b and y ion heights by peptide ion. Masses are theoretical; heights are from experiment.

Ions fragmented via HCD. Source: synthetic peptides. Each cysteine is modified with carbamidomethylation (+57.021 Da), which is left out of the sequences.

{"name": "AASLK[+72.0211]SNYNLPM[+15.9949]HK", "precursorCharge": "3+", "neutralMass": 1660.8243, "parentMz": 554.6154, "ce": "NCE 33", "mz": [143.081,147.113,230.114,264.634,272.160,284.172,343.198,378.197,431.207,459.729,511.251,516.750,528.260,543.314,560.266,641.344,660.324,755.387,760.382,907.452,918.450,1021.495,1032.493,1119.525,1319.641], "I": [37,11,16,6,2,22,3,1,7,3,3,2,100,3,9,21,21,21,3,4,11,2,9,28,6], "ion": ["b2","y1","b3","y4++","b5++","y2","b4","y6++","y3","y7++","b9++","y8++","y4","b5","y9++","y5","y10++","y6","y12++","b8","y7","b9","y8","y9","y10"]}

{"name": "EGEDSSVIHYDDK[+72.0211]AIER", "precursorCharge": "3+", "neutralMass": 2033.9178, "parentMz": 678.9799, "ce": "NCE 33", "mz": [175.119,187.071,304.162,344.703,417.246,488.283,541.262,609.791,666.333,688.399,715.867,759.383,802.899,803.426,860.413,918.453,924.934,953.445,1081.516,1218.575,1331.659,1347.534,1430.727], "I": [22,14,11,2,16,27,2,99,32,29,10,32,34,36,31,44,6,13,100,65,18,2,2], "ion": ["y1","b2","y2","y5++","y3","y4","y8++","y9++","y10++","y5","y11++","y12++","y13++","y6","y14++","y7","y15++","y16++","y8","y9","y10","b12","y11"]}

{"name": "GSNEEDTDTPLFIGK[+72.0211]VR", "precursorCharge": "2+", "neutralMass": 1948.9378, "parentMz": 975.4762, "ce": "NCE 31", "mz": [145.061,175.119,259.104,274.187,388.146,501.311,517.189,531.325,609.348,644.409,733.263,791.477,846.428,904.561,949.338,1001.614,1102.662,1217.689,1318.737,1433.763,1476.649,1562.806], "I": [1,47,21,13,6,1,1,64,1,37,6,50,4,3,10,100,34,40,34,26,1,19], "ion": ["b2","y1","b3","y2","b4","y8++","b5","y4","y10++","y5","b7","y6","y14++","y7","b9","y8","y9","y10","y11","y12","b14","y13"]}

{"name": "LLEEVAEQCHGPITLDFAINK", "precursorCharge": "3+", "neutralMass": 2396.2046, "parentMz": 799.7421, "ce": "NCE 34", "mz": [147.113,227.175,261.156,356.218,374.240,445.277,592.345,871.930,907.449,921.504,956.983,1012.493,1086.026,1131.641,1188.662,1325.721], "I": [100,77,64,15,14,12,27,11,23,10,17,10,14,13,26,17], "ion": ["y1","b2","y2","b3","y3","y4","y5","y15++","y16++","y8","y17++","b18++","y19++","y10","y11","y12"]}

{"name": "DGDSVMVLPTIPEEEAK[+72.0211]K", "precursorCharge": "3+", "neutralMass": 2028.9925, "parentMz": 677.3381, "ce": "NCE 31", "mz": [147.113,173.056,274.158,288.083,347.229,375.115,403.201,418.266,451.727,474.183,508.269,547.309,605.224,607.319,663.861,676.351,704.292,778.916,805.394,817.376,902.447,942.451,1015.477,1015.531,1116.578,1213.631,1326.715,1425.784], "I": [13,14,1,8,10,13,1,11,79,11,1,8,12,14,5,29,18,1,15,8,100,1,3,5,4,10,1,1], "ion": ["y1","b2","y4++","b3","y2","b4","y6++","y3","y7++","b5","y8++","y4","b6","y10++","y11++","y5","b7","y13++","y6","b8","y7","b17++","b10","y8","y9","y10","y11","y12"]}

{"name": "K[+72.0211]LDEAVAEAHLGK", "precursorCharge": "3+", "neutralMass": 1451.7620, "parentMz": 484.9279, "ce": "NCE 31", "mz": [147.113,204.134,227.642,263.161,279.642,314.207,315.161,317.218,327.682,363.201,364.695,400.213,412.735,429.234,448.253,454.277,512.775,525.314,558.277,568.783,570.288,626.830,629.314,653.836,654.357,725.394,728.383,799.420,824.462,895.500,928.462,999.499,1024.542,1139.569], "I": [9,21,5,10,1,25,1,24,4,27,2,1,7,24,5,21,1,38,25,1,7,5,49,1,46,100,9,4,17,10,1,1,1,1], "ion": ["y1","y2","y4++","y5++","b4++","b2","b5++","y3","y6++","y7++","b6++","b7++","y8++","b3","y9++","y4","y10++","y5","b4","b10++","y11++","y12++","b5","b12++","y6","y7","b6","b7","y8","y9","b8","b9","y10","y11"]}

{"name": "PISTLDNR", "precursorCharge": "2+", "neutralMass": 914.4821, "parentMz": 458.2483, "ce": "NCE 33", "mz": [175.119,211.144,259.140,289.162,298.176,399.224,404.189,517.273,618.321,627.335,705.353,818.437], "I": [9,12,1,47,4,1,4,4,10,1,100,28], "ion": ["y1","b2","y4++","y2","b3","b4","y3","y4","y5","b6","y6","y7"]}

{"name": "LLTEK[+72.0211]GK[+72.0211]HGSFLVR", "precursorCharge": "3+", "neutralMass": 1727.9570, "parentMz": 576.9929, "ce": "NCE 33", "mz": [175.119,227.175,274.187,328.223,387.271,408.230,508.288,534.340,536.799,621.372,636.857,678.393,701.378,751.902,808.444,815.452,1015.568,1072.590,1272.706,1401.749], "I": [21,22,5,3,5,11,4,6,20,9,56,53,20,100,21,50,6,35,11,2], "ion": ["y1","b2","y2","b3","y3","y7++","y8++","y4","y9++","y5","y10++","y6","y11++","y12++","y13++","y7","y8","y9","y10","y11"]}

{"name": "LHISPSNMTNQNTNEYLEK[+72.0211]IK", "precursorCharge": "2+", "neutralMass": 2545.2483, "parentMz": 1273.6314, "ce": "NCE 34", "mz": [147.113,251.150,260.197,364.234,451.266,460.313,589.356,702.440,865.503,880.435,1108.589,1209.636,1323.679,1666.828], "I": [7,100,7,38,14,16,8,7,5,3,3,4,4,3], "ion": ["y1","b2","y2","b3","b4","y3","y4","y5","y6","b8","y8","y9","y10","y13"]}

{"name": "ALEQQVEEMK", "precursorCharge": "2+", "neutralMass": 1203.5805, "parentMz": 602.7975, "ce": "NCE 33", "mz": [147.113,185.128,278.153,314.171,407.196,442.230,510.737,536.238,567.279,570.288,635.307,763.365,891.424,1020.467,1133.551], "I": [64,79,43,12,28,6,2,64,2,3,58,48,50,100,3], "ion": ["y1","b2","y2","b3","y3","b4","y8++","y4","y9++","b5","y5","y6","y7","y8","y9"]}